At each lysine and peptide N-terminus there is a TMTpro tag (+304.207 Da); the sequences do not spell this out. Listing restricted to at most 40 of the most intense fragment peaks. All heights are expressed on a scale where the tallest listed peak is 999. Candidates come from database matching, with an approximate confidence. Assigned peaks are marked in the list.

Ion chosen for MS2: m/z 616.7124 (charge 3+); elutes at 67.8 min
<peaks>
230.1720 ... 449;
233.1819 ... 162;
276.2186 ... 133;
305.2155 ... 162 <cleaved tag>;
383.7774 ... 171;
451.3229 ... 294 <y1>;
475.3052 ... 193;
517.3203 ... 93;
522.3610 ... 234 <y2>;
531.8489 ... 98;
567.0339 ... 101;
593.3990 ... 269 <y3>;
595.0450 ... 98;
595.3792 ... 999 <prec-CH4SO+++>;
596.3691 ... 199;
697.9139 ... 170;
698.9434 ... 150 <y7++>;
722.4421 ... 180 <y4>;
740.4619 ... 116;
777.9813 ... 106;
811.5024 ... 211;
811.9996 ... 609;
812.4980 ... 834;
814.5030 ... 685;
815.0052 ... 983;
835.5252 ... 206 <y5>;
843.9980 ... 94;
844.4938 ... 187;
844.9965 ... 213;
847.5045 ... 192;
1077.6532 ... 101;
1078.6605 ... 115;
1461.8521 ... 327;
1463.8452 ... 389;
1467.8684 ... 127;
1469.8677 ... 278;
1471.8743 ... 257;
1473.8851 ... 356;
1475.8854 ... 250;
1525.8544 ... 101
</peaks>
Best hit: M(+15.99)KELEAAK
Confidence: 90%
Elemental formula: C63[13C]21H145N13[15N]6O23S; Calculated monoisotopic mass: 1847.1008 Da; Mass error: +7.9 ppm; Bond coverage: 6 of 7; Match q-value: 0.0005; Residues whose order the peaks leave open: K2-E3

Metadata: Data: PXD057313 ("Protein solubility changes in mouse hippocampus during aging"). The specimen is from Mus musculus. Sample details: run type: fraction series; material: hippocampus; fraction: 9. The peptides result from digestion with trypsin. The fragmentation method was HCD, and the measurements were made on Orbitrap Exploris 480.